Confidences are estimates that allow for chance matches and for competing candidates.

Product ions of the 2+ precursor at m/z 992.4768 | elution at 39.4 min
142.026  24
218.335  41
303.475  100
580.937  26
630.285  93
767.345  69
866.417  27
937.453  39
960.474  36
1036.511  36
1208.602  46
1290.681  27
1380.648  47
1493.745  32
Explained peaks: y_5 630.285; y_6 767.345; y_7 866.417; y_8 937.453; y_9 1036.511; y_11 1208.602; y_13 1380.648; y_14 1493.745; prec-CH4SO^2+ 960.474
Best candidate: IETM(+15.99)LGDTAVAVHPQDDR
Posterior probability: 90%
Not ruled out: none close
PTMs: oxidation on M4; Calculated mass: 1982.9368 Da; Share of listed intensity explained: 66%; Cleavages seen: 8 of 17; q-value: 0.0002; Observed mass: 1982.939 Da; Residues whose order the peaks leave open: I1-M4, G6-D7, T8-A9, P14-R18

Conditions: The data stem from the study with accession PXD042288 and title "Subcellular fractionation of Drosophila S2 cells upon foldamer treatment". The sample analysed here came from Drosophila melanogaster. The digestion used trypsin. Spectra from Q Exactive HF, fragmentation method HCD.